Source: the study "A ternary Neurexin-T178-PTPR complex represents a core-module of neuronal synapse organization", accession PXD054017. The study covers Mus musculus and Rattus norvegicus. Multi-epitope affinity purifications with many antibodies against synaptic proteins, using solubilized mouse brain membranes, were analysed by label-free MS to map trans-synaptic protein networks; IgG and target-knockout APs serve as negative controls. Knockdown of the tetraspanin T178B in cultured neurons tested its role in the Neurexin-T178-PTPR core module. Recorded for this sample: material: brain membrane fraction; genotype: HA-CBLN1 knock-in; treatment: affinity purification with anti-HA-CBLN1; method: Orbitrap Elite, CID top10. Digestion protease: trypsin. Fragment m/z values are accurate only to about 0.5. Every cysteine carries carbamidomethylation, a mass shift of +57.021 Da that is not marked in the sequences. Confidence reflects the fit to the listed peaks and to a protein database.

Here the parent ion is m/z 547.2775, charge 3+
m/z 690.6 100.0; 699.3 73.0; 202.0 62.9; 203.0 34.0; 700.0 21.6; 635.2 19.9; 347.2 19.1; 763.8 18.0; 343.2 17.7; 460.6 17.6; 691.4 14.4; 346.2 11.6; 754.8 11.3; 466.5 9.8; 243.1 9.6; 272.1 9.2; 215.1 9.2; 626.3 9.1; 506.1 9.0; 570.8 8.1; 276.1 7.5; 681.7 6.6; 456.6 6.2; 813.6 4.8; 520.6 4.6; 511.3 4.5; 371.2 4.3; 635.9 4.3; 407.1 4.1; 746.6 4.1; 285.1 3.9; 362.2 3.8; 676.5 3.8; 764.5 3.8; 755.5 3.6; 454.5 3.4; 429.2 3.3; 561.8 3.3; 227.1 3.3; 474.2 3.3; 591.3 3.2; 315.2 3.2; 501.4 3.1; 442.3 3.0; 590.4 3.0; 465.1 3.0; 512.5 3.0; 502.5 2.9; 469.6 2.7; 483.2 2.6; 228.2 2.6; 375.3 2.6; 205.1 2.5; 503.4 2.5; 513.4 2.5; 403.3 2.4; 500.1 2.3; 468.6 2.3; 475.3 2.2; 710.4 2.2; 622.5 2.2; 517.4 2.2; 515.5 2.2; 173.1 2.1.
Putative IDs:
#1 LEQEEVVHLQ(+0.98)ATDK 0.90
Mods: deamidation on Q10
Theoretical neutral mass: 1638.8101 Da
Precursor mass error: +0.4 ppm
Intensity explained: 32%
Bond coverage: 7 of 13
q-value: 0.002
Precursor neutral mass: 1638.811 Da
Order taken from the database: L9-K14
Fragment ions:
a2: 215.1
b2: 243.1
y7^3+: 272.1
a3: 343.2
y3-NH3: 346.2
b3: 371.2
b4: 500.1
y9^2+: 506.1
y10^2+: 570.8
y11^2+: 635.2
y6: 676.5
y12^2+: 699.3
b6-H2O: 710.4
y13^2+: 763.8
y7: 813.6